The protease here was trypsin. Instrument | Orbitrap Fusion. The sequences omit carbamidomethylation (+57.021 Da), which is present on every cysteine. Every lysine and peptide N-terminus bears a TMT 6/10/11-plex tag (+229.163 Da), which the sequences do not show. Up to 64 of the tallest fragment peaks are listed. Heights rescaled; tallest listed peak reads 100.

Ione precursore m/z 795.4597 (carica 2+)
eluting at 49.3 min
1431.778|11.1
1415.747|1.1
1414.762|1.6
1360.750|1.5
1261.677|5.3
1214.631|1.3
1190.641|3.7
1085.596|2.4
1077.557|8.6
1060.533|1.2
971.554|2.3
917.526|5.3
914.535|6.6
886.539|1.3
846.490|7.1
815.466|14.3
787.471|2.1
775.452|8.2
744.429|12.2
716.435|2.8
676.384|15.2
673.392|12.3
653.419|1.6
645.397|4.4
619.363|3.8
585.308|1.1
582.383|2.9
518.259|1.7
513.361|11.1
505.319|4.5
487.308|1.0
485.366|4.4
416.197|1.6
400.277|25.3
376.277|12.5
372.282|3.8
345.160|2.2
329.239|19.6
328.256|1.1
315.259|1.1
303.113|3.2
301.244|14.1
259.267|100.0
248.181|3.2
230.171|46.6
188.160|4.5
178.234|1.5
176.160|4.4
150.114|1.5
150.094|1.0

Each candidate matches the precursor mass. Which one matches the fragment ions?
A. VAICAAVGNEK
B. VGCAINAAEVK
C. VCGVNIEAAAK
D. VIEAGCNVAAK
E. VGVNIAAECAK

Option A. Ion matches (b and y): 20 for A, 4 for B, 4 for C, 4 for D and 4 for E.

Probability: 99%
What each peak is:
230.171  whole tag
301.244  a1
303.113  int(CAA)
329.239  b1
345.160  int(AIC)
372.282  a2
376.277  y1
400.277  b2
416.197  int(AICA)
485.366  a3
487.308  y2-H2O
505.319  y2
513.361  b3
619.363  y3
645.397  a4
673.392  b4
676.384  y4
716.435  a5
744.429  b5
775.452  y5
787.471  a6
815.466  b6
846.490  y6
886.539  a7
914.535  b7
917.526  y7
971.554  b8
1060.533  y8-NH3
1077.557  y8
1085.596  b9
1190.641  y9
1214.631  b10
1261.677  y10